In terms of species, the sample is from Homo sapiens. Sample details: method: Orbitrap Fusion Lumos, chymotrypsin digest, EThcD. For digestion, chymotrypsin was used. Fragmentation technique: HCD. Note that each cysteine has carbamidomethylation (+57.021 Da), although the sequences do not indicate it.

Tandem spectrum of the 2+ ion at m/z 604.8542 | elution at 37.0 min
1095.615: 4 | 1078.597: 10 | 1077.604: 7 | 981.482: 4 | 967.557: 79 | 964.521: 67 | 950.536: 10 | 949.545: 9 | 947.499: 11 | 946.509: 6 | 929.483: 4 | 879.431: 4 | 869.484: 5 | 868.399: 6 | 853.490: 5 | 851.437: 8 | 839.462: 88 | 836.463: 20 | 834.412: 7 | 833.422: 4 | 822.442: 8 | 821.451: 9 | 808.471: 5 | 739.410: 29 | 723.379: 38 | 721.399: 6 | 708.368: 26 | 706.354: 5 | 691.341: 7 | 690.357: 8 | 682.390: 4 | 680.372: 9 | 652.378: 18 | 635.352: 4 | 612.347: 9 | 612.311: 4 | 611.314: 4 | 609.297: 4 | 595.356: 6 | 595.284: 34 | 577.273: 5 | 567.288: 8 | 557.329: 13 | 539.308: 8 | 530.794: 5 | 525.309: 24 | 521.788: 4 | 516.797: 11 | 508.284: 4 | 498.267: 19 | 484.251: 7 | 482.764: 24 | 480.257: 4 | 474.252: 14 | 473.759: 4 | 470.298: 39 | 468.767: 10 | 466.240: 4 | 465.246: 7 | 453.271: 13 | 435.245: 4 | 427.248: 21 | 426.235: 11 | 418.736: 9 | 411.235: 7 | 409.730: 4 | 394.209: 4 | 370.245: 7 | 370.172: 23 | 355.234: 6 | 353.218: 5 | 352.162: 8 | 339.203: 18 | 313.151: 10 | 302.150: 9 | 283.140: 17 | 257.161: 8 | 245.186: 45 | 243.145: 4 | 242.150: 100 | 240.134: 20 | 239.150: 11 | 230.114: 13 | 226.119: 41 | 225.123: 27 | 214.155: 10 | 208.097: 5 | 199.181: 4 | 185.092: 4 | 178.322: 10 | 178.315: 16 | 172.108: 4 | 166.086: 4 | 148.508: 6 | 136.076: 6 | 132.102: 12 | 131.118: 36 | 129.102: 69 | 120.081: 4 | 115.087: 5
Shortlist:
1. LQKPGQSPQLL (almost certain, 99%)
Modified residues: none
Mass error: +1.1 ppm
Intensity explained: 63%
Bonds covered: 8 of 10
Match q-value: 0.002
Precursor neutral mass: 1207.694 Da
Fragment matches:
m/z 132.102: y1+
m/z 185.092: int. SP
m/z 214.155: a2+
m/z 225.123: b2-NH3+
m/z 226.119: int. PQ
m/z 242.150: b2+
m/z 245.186: y2+
m/z 257.161: int. QK
m/z 283.140: int. PGQ
m/z 313.151: int. QSP
m/z 339.203: int. PQL
m/z 353.218: b3-NH3+
m/z 355.234: y3-H2O+
m/z 370.172: int. PGQS
m/z 370.245: b3+
m/z 409.730: b8-H2O++
m/z 411.235: int. QKPG
m/z 418.736: b8++
m/z 426.235: int. SPQL
m/z 453.271: y4-NH3+
m/z 470.298: y4+
m/z 473.759: b9-H2O++
m/z 474.252: b9-NH3++
m/z 482.764: b9++
m/z 530.794: b10-NH3++
m/z 539.308: b10++
m/z 557.329: y5+
m/z 595.284: int. PGQSPQ
m/z 635.352: b6-NH3+
m/z 652.378: b6+
m/z 721.399: b7-H2O+
m/z 739.410: b7+
m/z 808.471: a8+
m/z 821.451: y8-H2O+
m/z 822.442: y8-NH3+
m/z 836.463: b8+
m/z 839.462: y8+
m/z 946.509: b9-H2O+
m/z 947.499: b9-NH3+
m/z 949.545: y9-H2O+
m/z 950.536: y9-NH3+
m/z 964.521: b9+
m/z 967.557: y9+
m/z 1077.604: b10+
m/z 1078.597: y10-NH3+
m/z 1095.615: y10+